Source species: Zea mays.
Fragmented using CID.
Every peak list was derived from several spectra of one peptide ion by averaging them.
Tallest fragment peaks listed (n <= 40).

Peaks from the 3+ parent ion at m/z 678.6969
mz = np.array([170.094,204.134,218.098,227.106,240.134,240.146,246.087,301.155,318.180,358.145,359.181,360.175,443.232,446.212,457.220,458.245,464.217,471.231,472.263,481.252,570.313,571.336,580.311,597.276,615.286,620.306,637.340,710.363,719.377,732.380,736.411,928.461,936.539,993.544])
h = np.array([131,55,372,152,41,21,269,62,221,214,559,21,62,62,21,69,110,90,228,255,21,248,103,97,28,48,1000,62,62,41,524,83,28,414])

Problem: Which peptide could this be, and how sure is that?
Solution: NMIIVPEMIGSIVGVYNGK
How sure: 99%
Competing matches: nothing close

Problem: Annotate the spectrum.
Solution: [(637.340, "y(6)"), (359.181, "b(3)"), (736.411, "y(7)"), (993.544, "y(10)"), (218.098, "a(2)"), (246.087, "b(2)"), (481.252, "y(4)"), (571.336, "b(5)"), (472.263, "b(4)"), (318.180, "y(3)"), (358.145, "PEM internal"), (227.106, "PE internal"), (464.217, "y(4)-17"), (580.311, "y(5)"), (471.231, "PEMI internal"), (928.461, "b(8)"), (719.377, "y(7)-17"), (301.155, "y(3)-17"), (204.134, "y(2)"), (620.306, "y(6)-17"), (732.380, "y(14)^2"), (615.286, "PEMIGS internal"), (936.539, "y(9)"), (457.220, "VPEM internal")]

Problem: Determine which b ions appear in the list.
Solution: b2, b3, b4, b5 and b8.

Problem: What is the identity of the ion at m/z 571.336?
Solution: The signal at m/z 571.336 corresponds to b(5), namely the first 5 residues (NMIIV), charge 1+.

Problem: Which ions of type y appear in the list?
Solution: y2, y3, y4, y5, y6, y7, y9, y10 and y14.